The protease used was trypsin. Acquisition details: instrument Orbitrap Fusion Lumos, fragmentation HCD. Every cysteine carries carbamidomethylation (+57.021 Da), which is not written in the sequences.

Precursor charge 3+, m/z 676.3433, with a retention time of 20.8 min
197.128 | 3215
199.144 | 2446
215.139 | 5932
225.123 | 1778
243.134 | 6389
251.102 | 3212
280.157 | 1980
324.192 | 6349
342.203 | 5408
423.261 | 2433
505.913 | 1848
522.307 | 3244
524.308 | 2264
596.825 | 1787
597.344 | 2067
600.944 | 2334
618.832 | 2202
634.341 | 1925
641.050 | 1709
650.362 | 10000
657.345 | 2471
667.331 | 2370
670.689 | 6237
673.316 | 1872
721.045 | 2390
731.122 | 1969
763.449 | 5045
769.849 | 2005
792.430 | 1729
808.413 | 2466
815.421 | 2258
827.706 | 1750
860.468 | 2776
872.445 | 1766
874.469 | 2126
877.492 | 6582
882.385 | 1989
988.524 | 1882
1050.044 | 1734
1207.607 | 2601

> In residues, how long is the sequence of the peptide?
The peptide is 17 residues long.

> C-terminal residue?
The residue is lysine (K).

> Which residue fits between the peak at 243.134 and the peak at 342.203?
The gap equals 99.069 and corresponds to valine (V), which has a residue mass of 99.068.

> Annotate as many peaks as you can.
[(522.307, "y4"), (650.362, "y5"), (763.449, "y6"), (877.492, "y7"), (1207.607, "y10"), (243.134, "b2"), (342.203, "b3"), (657.345, "b6"), (860.468, "y7-NH3"), (988.524, "y8-NH3"), (225.123, "b2-H2O"), (324.192, "b3-H2O"), (423.261, "b4-H2O"), (524.308, "b5-H2O"), (215.139, "a2"), (199.144, "int. VV"), (251.102, "int. YS")]

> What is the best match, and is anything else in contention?
- EIVVTDYSDQNLQELEK[Label:2H(4)] - 0.99

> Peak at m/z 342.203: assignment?
m/z 342.203 is labelled b3, which refers to the first 3 residues (EIV), charge 1+.

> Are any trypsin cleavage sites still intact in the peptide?
There are none.

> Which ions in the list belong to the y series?
y4, y5, y6, y7 and y10.